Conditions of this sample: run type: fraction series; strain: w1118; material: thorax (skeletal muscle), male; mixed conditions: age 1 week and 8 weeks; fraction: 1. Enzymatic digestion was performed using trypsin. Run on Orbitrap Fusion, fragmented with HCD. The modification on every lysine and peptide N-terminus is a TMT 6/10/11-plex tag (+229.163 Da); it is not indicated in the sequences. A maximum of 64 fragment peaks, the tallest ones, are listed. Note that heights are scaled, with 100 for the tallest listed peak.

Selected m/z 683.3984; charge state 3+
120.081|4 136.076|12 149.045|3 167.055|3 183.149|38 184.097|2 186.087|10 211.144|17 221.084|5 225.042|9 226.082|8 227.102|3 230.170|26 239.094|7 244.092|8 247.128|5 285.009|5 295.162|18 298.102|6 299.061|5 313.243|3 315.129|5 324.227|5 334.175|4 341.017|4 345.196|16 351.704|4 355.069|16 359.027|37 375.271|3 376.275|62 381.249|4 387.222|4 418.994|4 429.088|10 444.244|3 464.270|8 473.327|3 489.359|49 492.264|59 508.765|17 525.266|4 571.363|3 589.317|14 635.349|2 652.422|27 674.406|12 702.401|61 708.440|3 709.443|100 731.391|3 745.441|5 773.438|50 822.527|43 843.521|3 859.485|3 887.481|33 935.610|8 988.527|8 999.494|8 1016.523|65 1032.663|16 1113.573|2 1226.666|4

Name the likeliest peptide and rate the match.
#1 DFPIANEPILGYLK, 0.99

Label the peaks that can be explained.
F immonium (120.081); Y immonium (136.076); internal PI-CO (183.149); internal AN (186.087); internal PI (211.144); internal NE-H2O (226.082); internal EP (227.102); intact tag (230.170); internal NE (244.092); internal ANE (315.129); internal PIL (324.227); internal LGY (334.175); b1 (345.196); y1 (376.275); internal PILG (381.249); a2 (464.270); y2 (489.359); b2 (492.264); internal PIANE (525.266); b3 (589.317); y3 (652.422); a4 (674.406); b4 (702.401); y4 (709.443); a5 (745.441); b5 (773.438); y5 (822.527); a6 (859.485); b6 (887.481); y6 (935.610); a7 (988.527); b7-NH3 (999.494); b7 (1016.523); y7 (1032.663); b8 (1113.573); b9 (1226.666)

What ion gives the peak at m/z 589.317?
The ion b3 accounts for m/z 589.317: the first 3 residues (DFP), charge 1+.

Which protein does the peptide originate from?
Multifunctional fusion protein (P5CDh1, Q8T3P0), residues 38 to 51.